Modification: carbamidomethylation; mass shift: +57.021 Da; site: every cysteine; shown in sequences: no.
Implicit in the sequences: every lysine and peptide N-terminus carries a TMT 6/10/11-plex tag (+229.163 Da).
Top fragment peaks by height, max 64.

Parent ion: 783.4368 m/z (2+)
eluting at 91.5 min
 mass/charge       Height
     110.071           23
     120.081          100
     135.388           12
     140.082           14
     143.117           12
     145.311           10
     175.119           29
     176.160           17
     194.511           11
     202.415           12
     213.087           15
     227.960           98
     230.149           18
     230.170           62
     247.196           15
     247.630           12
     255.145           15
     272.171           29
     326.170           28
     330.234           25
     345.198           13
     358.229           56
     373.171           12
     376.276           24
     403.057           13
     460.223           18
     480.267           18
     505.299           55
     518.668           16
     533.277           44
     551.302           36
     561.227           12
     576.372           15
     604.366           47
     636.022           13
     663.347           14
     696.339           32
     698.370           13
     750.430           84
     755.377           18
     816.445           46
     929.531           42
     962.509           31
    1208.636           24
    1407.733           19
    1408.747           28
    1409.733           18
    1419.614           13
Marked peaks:
175.12,y1+ +R
272.17,y2+ +P
750.43,y6+
962.51,y8+ +PD
1208.64,y10+ +FV
358.23,b1+ +Q
505.30,b2+ +F
604.37,b3+ +V
816.45,b5+ +PD
929.53,b6+ +L
255.15,y2-NH3+
330.23,a1+
576.37,a3+
213.09,PD internal
326.17,PDL internal
120.08,imm(F)
230.17,whole tag
Match: QFVPDLFFAPR
Est. probability: 99%
Other candidates: n/a
Mass error: -0.9 ppm | Share of listed intensity explained: 53% | Bonds covered: 7 of 10 | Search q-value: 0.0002 | Neutral mass: 1564.859 Da | Residues whose order the peaks leave open: P4-D5, F7-A9

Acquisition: Organism of origin: Drosophila melanogaster. 18-24 h embryos lysed in NP40 buffer; anti-HA magnetic bead IP; methanol/chloroform precipitation, trypsin digestion, TMT10plex labelling, pooled; MudPIT (C18/SCX) nanoLC-MS/MS with data-dependent HCD on Orbitrap. Sample conditions: material: embryos; time: 18-24 h after egg laying; extract: anti-HA immunoprecipitation; mixed conditions: BRWD3-HA IP and Oregon-R control IP, 3 replicates each. Digestion of the proteins employed trypsin. Acquisition: HCD on Orbitrap Fusion.